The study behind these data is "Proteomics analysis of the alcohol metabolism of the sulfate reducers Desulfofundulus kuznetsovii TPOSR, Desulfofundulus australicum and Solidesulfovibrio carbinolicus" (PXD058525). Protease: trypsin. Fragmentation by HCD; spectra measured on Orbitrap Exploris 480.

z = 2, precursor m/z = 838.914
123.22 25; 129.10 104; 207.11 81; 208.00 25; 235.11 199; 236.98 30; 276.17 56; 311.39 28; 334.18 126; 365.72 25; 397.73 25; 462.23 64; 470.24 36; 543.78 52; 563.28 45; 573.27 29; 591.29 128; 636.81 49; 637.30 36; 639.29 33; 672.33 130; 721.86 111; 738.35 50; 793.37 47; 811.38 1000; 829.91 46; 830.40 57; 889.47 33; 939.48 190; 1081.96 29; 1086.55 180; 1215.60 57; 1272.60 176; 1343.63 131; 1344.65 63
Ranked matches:
1. AYVAGEFKPGGGSHSGR (prob. 90%)
Mods: none; Molecular formula: C73H109N23O23; Calculated mass: 1675.8067 Da; Bond coverage: 7 of 16; Measured neutral mass: 1675.813 Da; Order not shown by the fragments: A1-Y2, P9-R17
Peak annotations: 207.11 [a2], 235.11 [b2], 276.17 [int FK], 334.18 [b3], 462.23 [b5], 470.24 [y10++], 543.78 [y11++], 573.27 [b6-H2O], 591.29 [b6], 636.81 [y13++], 639.29 [y7-H2O], 672.33 [y14++], 721.86 [y15++], 738.35 [b7], 793.37 [y9-H2O], 811.38 [y9], 829.91 [precursor-H2O++], 830.40 [precursor-NH3++], 939.48 [y10], 1086.55 [y11], 1215.60 [y12], 1272.60 [y13], 1343.63 [y14]